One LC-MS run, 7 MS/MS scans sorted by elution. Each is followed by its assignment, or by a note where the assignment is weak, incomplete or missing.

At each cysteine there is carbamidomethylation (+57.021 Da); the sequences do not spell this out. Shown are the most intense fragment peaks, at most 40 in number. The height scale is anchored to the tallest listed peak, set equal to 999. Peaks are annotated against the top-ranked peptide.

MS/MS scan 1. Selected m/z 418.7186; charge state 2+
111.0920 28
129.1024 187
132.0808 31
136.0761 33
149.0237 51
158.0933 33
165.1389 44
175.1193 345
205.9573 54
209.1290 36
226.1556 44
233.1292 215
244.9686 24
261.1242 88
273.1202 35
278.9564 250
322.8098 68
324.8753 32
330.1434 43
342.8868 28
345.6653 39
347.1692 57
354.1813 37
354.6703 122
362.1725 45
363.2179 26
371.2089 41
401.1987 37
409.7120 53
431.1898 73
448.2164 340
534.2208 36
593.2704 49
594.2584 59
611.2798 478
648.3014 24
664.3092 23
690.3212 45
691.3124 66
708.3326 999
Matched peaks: 136.08 immonium Y | 158.09 y1-NH3 | 175.12 y1 | 209.13 b2-NH3 | 226.16 b2 | 233.13 PY-CO internal | 261.12 PY internal | 273.12 y2-NH3 | 330.14 y3-NH3 | 345.67 y6-H2O(2+) | 347.17 y3 | 354.67 y6(2+) | 362.17 PYT internal | 371.21 b3-H2O | 409.71 precursor-H2O(2+) | 431.19 y4-NH3 | 448.22 y4 | 534.22 PYTGD internal | 593.27 y5-H2O | 594.26 y5-NH3 | 611.28 y5 | 690.32 y6-H2O | 691.31 y6-NH3 | 708.33 y6
Peptide: KPYTGDR
Certainty: 0.95
Precursor mass error: +4.6 ppm; Measured neutral mass: 835.423 Da; Stretches of unproven order: G5-D6

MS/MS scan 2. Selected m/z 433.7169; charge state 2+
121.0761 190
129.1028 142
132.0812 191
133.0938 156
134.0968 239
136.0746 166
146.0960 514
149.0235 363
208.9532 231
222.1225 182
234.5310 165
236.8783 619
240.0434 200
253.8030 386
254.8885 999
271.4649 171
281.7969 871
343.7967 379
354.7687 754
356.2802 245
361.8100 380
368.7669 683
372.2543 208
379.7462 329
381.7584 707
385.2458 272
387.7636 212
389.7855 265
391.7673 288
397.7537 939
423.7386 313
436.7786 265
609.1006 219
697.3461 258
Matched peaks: -
Peptide: no confident match
Measured neutral mass: 865.419 Da

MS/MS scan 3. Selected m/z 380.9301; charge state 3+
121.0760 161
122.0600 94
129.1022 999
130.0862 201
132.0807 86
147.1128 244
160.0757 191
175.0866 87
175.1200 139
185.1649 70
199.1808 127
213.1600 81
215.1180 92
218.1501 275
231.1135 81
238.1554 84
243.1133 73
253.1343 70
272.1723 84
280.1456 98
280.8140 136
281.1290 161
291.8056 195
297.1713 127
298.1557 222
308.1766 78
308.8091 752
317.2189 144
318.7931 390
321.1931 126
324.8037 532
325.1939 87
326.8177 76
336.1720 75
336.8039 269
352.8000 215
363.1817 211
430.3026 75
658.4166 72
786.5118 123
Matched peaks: 129.10 y1-H2O | 130.09 y1-NH3 | 147.11 y1 | 199.18 a2 | 218.15 y2 | 317.22 y3 | 430.30 y4 | 658.42 y6 | 786.51 y7
Peptide: ILKKEVIVAK
Certainty: 0.99
Precursor mass error: +3.8 ppm; Measured neutral mass: 1139.768 Da; Stretches of unproven order: I1-K3, E5-V6

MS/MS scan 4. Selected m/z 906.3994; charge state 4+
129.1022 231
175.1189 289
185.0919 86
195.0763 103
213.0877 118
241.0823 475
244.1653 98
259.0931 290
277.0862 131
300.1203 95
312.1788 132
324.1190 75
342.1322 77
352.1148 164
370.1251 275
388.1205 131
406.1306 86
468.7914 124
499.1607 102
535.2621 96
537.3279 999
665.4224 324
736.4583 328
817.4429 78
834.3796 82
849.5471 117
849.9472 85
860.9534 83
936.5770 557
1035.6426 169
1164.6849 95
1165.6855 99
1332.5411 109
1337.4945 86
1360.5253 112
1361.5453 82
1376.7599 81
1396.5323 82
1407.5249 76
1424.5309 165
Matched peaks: 175.12 y1 | 185.09 SP internal | 241.08 b2-NH3 | 259.09 EE internal | 277.09 EM(ox) internal | 300.12 PSD internal | 312.18 y2 | 370.13 b3-NH3 | 388.12 EEM(ox)-H2O internal | 406.13 EEM(ox) internal | 468.79 y8(2+) | 537.33 y4 | 665.42 y5 | 736.46 y6 | 849.55 y7 | 936.58 y8 | 1035.64 y9 | 1164.68 y10 | 1165.69 y10 13C | 1337.49 b11-NH3 | 1424.53 b12-NH3
Peptide: QEEEEM(ox)DFRSGSPSDNSGAEEMEVSLAKPKHR
Certainty: 0.85
Precursor mass error: -7.2 ppm; Measured neutral mass: 3621.568 Da; Stretches of unproven order: Q1-M22, P29-K30

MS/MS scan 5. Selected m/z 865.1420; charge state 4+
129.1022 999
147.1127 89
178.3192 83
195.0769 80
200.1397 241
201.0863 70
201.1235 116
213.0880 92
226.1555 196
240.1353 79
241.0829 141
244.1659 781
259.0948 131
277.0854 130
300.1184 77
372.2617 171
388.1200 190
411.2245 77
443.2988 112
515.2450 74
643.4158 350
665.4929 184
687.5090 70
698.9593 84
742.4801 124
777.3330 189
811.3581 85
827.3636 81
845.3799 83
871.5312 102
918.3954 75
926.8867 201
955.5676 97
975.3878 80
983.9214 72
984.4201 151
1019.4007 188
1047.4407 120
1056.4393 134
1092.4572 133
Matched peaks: 129.10 y1-H2O | 147.11 y1 | 200.14 AK internal | 201.09 AE internal | 201.12 SL internal | 226.16 y2-H2O | 240.14 b2-NH3 | 241.08 EE-H2O internal | 244.17 y2 | 259.09 EE internal | 277.09 EM(ox) internal | 300.12 PSD internal | 372.26 y3 | 443.30 y4 | 515.25 b4 | 643.42 y6 | 742.48 y7 | 777.33 b13(2+) | 871.53 y8 | 926.89 b16(2+) | 975.39 b17-NH3(2+) | 1019.40 b8
Peptide: KQEEEEMDFRSGSPSDNSGAEEM(ox)EVSLAKPK
Certainty: 0.90
Precursor mass error: +2.7 ppm; Measured neutral mass: 3456.539 Da; Stretches of unproven order: K1-E4, E5-D8, F9-S13, P14-D16, N17-M23, S26-L27

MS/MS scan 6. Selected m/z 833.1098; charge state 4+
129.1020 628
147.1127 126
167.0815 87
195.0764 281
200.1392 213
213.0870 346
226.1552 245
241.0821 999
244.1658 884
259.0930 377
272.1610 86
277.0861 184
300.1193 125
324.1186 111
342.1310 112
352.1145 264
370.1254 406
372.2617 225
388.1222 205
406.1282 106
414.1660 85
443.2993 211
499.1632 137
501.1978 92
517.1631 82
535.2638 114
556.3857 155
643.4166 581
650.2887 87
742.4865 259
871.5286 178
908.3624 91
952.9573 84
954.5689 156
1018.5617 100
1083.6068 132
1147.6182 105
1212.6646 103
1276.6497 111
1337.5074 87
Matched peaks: 129.10 y1-H2O | 147.11 y1 | 200.14 AK internal | 226.16 y2-H2O | 241.08 b2-NH3 | 244.17 y2 | 259.09 EE internal | 272.16 SLA internal | 277.09 EM(ox) internal | 300.12 PSD internal | 370.13 b3-NH3 | 372.26 y3 | 388.12 EEM(ox)-H2O internal | 406.13 EEM(ox) internal | 414.17 PSDN internal | 443.30 y4 | 499.16 b4-NH3 | 501.20 PSDNS internal | 556.39 y5 | 643.42 y6 | 742.49 y7 | 871.53 y8 | 952.96 y18(2+) | 954.57 y9-CH4SO | 1018.56 y9 | 1083.61 y10-CH4SO | 1147.62 y10 | 1276.65 y11
Peptide: QEEEEMDFRSGSPSDNSGAEEM(ox)EVSLAKPK
Certainty: 0.90
Precursor mass error: -7.4 ppm; Measured neutral mass: 3328.410 Da; Stretches of unproven order: Q1-S12, P13-A19

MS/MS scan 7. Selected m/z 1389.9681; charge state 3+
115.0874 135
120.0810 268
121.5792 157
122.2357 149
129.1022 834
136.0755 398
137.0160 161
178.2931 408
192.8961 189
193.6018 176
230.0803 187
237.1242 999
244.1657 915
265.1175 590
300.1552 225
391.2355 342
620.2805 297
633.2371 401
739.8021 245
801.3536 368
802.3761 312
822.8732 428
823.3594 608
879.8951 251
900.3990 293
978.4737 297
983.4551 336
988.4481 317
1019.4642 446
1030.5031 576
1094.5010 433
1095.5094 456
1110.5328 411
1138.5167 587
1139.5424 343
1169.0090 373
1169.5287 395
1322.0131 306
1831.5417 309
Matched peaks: -
Peptide: unknown
Measured neutral mass: 4166.882 Da

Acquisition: The biological source of the sample is Homo sapiens. The study asks whether arginine methylation directly regulates AKT kinase activity and identifies PRMT5-mediated symmetric dimethylation of AKT1 at R391. For mass spectrometry, HA-AKT1 was expressed in HEK293T cells, immunoprecipitated, gel-purified and digested to map the methylation site. The sample: strain: HEK293T; material: cells; genotype: HA-AKT1 overexpression; time: 48 h post transfection; extract: HA immunoprecipitation, AKT1 gel band. Digestion of the proteins employed trypsin. Instrument: Orbitrap Fusion Lumos, HCD.